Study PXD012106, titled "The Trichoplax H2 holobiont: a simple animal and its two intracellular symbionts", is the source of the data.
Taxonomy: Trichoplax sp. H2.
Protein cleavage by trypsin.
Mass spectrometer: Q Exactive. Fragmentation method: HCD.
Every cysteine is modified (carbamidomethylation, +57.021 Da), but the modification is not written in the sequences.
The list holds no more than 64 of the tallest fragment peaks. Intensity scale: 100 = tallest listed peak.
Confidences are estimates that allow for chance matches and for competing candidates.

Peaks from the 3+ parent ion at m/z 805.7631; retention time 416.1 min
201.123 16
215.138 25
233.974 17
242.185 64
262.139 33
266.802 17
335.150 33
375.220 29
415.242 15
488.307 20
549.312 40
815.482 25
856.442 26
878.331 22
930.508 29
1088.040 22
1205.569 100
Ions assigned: {"1205.569": "y10", "242.185": "b2", "549.312": "b9++", "262.139": "y2", "375.220": "y3", "930.508": "y8", "815.482": "y7", "488.307": "y4"}
Putative IDs:
* LKIEKELQDICDDVLDLLDK - 90%
PTMs: only the fixed ones
Molecular formula: C105H179N25O37S
Mass error: +2.5 ppm
Intensity explained: 64%
Bond coverage: 8 of 19
Neutral mass: 2414.267 Da
Order taken from the database: L1-K2, I3-D9, C11-D12, V14-D16, D19-K20